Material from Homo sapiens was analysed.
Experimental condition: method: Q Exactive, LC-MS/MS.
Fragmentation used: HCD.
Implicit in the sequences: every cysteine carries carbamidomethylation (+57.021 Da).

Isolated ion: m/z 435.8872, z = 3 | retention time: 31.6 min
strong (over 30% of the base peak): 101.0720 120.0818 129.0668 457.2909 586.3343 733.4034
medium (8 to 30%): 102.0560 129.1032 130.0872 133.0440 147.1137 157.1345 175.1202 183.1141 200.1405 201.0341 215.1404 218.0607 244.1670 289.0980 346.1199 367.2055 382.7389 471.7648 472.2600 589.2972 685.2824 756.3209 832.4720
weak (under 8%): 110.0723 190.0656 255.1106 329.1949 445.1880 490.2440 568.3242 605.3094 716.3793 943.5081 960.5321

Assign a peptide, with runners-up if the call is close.
GAGCQVFEGRPK
P(correct): 99%

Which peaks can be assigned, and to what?
101.0720 [a2], 102.0560 [immonium E], 120.0818 [immonium F], 129.0668 [b2], 129.1032 [y1-H2O], 130.0872 [y1-NH3], 133.0440 [immonium C(cam)], 147.1137 [y1], 190.0656 [int(GC-CO)], 218.0607 [int(GC)], 244.1670 [y2], 289.0980 [int(CQ)], 346.1199 [b4], 367.2055 [y6²⁺], 445.1880 [int(GCQV)], 457.2909 [y4], 471.7648 [y8-H2O²⁺], 472.2600 [y8-NH3²⁺], 490.2440 [int(FEGR)], 568.3242 [y5-H2O], 586.3343 [y5], 589.2972 [y10²⁺], 716.3793 [y6-NH3], 733.4034 [y6], 832.4720 [y7], 943.5081 [y8-NH3], 960.5321 [y8]